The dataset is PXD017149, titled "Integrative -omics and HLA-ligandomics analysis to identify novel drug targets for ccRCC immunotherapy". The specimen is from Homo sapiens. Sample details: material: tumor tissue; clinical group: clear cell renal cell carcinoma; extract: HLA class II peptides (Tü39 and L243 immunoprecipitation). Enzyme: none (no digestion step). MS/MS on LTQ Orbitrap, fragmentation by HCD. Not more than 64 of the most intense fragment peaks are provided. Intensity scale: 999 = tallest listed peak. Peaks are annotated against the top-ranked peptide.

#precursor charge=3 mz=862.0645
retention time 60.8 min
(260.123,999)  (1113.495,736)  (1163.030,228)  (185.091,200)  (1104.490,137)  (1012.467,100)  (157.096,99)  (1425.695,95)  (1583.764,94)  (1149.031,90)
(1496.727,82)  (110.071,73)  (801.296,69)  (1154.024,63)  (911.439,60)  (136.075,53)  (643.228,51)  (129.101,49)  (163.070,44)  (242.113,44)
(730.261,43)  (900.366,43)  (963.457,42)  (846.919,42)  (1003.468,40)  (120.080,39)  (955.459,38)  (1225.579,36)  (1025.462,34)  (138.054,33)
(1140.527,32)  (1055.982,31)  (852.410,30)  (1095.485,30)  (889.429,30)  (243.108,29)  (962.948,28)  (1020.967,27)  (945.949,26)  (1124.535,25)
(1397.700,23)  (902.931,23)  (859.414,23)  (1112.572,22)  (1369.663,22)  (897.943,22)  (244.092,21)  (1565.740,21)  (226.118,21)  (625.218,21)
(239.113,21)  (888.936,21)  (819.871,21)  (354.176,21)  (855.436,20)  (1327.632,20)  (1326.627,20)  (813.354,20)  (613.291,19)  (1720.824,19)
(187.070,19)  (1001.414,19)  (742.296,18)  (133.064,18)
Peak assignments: [(163.070, "y2 +SG"), (260.123, "y3 +P"), (1001.414, "y10"), (187.070, "b2 +GE"), (1025.462, "b8"), (1124.535, "b9 +V"), (1225.579, "b10 +T"), (613.291, "b10(2+)"), (1326.627, "b11 +T"), (1425.695, "b12 +V"), (1496.727, "b13 +A"), (1583.764, "b14 +S"), (1720.824, "b15 +H"), (911.439, "b16(2+) +T"), (1012.467, "b18(2+) +SD"), (1055.982, "b19(2+) +S"), (1113.495, "b20(2+) +D"), (1163.030, "b21(2+) +V"), (242.113, "y3-H2O"), (1565.740, "b14-H2O"), (902.931, "b16-NH3(2+)"), (945.949, "b17-H2O(2+)"), (1003.468, "b18-H2O(2+)"), (1104.490, "b20-H2O(2+)"), (1154.024, "b21-H2O(2+)"), (1397.700, "a12"), (157.096, "PS-CO internal"), (185.091, "PS internal"), (239.113, "HT internal"), (244.092, "DQ internal"), (110.071, "Imm-H"), (136.075, "Imm-Y"), (1327.632, "b11+i")]
Call: GEDQYYLRVTTVASHTSDSDVPSG
Confidence in the match: near certain, 99%
Modifications: none; Formula: C109H166N30O43; Calculated monoisotopic mass: 2583.1725 Da; Precursor error: -0.3 ppm; Explained intensity: 78%; Bonds covered: 15 of 23; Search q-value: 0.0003; Protein's organism: Homo sapiens; Observed mass: 2583.172 Da; Order not fixed by the main ion series: G1-E2, D3-R8, S17-D18, S23-G24